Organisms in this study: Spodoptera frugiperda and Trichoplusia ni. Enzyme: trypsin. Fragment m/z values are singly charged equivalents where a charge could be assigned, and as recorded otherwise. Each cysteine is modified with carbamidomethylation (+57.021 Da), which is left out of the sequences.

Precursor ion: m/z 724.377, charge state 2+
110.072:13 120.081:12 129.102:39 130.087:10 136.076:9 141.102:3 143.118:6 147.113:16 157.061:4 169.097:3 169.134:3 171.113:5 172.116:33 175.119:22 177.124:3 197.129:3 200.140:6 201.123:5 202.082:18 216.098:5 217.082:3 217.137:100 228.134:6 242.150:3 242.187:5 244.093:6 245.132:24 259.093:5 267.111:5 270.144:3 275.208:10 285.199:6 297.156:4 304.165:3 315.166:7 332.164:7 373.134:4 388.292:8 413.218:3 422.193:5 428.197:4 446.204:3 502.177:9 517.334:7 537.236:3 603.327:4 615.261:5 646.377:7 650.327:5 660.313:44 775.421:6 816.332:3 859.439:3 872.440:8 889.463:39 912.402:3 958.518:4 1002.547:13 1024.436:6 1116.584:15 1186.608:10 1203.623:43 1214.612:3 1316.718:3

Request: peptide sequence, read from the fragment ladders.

Precursor record: m/z 724.377 | charge 2+ | neutral mass 1446.739 Da.

Starting from water plus a proton (19.018), the y series reads from the C-terminus:
y1 147.113: +128.095 = K
y2 275.208: +128.095 = K
y3 388.292: +113.084 = L/I
y4 517.334: +129.042 = E
y5 646.377: +129.043 = E
y6 775.421: +129.044 = E
y7 889.463: +114.042 = N
y8 1002.547: +113.084 = L/I
y9 1116.584: +114.037 = N
y10 1203.623: +87.039 = S
y11 1316.718: +113.095 = L/I
Remaining mass between the last y ion and MH+: 131.03 = M

b ions in order from the N-terminus, measured from a proton (1.007):
b2 245.132: +244.125 = a gap that may be F + P, or L/I + M (this step gives no order)
b3 332.164: +87.032 = S
b4 446.204: +114.040 = N

MLSNINEEELKK is the matched peptide, and its calculated mass is 1446.739 Da. Telling L from I takes more than these masses.

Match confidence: 99%
Peaks accounted for: a2+ = 217.14; y10+ = 1203.62; y1-H2O+ = 129.10; y7+ = 889.46; b2+ = 245.13; int SN = 202.08; y1+ = 147.11; y9+ = 1116.58; y8+ = 1002.55; y1-NH3+ = 130.09; y2+ = 275.21; int NEEE = 502.18; y7-NH3+ = 872.44; y3+ = 388.29; y4+ = 517.33; b3+ = 332.16; int LSN = 315.17; y5+ = 646.38; int NI-CO = 200.14; y6+ = 775.42; int NE = 244.09; int NI = 228.13; int LK = 242.19; int NE-CO = 216.10; int LS = 201.12; int EE = 259.09; b4-H2O+ = 428.20; int NEE = 373.13; int LSN-H2O = 297.16; b4+ = 446.20; y11+ = 1316.72